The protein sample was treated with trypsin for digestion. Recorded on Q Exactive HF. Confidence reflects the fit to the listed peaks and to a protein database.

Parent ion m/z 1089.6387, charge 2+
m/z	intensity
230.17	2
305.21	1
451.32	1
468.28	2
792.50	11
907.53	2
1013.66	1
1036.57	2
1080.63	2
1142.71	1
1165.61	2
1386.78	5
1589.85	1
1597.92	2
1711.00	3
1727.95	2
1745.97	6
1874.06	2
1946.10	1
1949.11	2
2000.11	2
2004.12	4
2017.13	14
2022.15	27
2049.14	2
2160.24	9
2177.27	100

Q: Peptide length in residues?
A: 10 residues.

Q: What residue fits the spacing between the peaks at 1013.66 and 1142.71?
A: The gap equals 129.05 and corresponds to glutamate (E), which has a residue mass of 129.04.

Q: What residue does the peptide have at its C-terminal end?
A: Lysine [K].

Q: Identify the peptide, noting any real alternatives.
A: [+304.2071]-YLK[+304.2071]EEDANRK[+304.2071] (prob. 0.99)

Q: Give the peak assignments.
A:
y4 792.50
b6 1386.78
y9 1711.00
y5 907.53
y8 1597.92
b9 1727.95
b1 468.28
parent-H2O^2+ 1080.63
y6 1036.57
y7 1165.61
cleaved tag 305.21
b4 1142.71
b3 1013.66
y1 451.32

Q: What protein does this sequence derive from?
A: Cell adhesion molecule 2 (Cadm2, Q1WIM2), residues 171 to 180.